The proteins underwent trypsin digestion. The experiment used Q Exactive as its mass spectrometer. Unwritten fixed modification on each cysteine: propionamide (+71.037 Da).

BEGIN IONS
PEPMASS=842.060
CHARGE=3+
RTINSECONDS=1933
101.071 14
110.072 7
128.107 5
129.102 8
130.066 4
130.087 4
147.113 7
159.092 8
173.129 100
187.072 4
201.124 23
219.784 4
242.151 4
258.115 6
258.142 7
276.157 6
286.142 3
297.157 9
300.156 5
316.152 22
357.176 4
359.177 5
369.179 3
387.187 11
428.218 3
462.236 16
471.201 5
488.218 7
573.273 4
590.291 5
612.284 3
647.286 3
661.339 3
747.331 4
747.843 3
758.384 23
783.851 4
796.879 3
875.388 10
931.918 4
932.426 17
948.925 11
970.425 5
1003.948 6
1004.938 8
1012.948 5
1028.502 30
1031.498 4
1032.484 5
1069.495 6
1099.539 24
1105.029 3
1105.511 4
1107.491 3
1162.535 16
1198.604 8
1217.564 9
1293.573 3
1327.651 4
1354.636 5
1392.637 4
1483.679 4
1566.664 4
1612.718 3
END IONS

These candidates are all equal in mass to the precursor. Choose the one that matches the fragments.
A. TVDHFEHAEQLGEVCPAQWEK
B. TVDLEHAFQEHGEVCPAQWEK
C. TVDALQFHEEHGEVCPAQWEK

Final answer: C, TVDALQFHEEHGEVCPAQWEK. The b and y ion matches total 15 for A, 17 for B and 23 for C.

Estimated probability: 0.99
Explained peaks: a2+ (173.129); y6+ (758.384); b2+ (201.124); b3+ (316.152); y7+ (932.426); y3+ (462.236); y19++ (1162.535); Q immonium (101.071); b4+ (387.187); y15++ (948.925); y14++ (875.388); internal PAQ (297.157); y10+ (1217.564); W immonium (159.092); y1-H2O+ (129.102); y1+ (147.113); H immonium (110.072); y2-H2O+ (258.142); y17++ (1069.495); y16-H2O++ (1003.948); y2+ (276.157); y11+ (1354.636); y16++ (1012.948); y4+ (590.291); internal CPAQ (471.201); internal DAL (300.156); y8+ (1031.498); b13++ (747.331); y1-NH3+ (130.087); internal DA (187.072); y2-NH3++ (130.066); y12+ (1483.679); y4-NH3+ (573.273); internal LQ (242.151); b4-H2O+ (369.179); y18++ (1105.029); internal PAQWE (612.284); y5+ (661.339); b14++ (796.879); internal DALQ (428.218); internal VDA (286.142); y13+ (1612.718)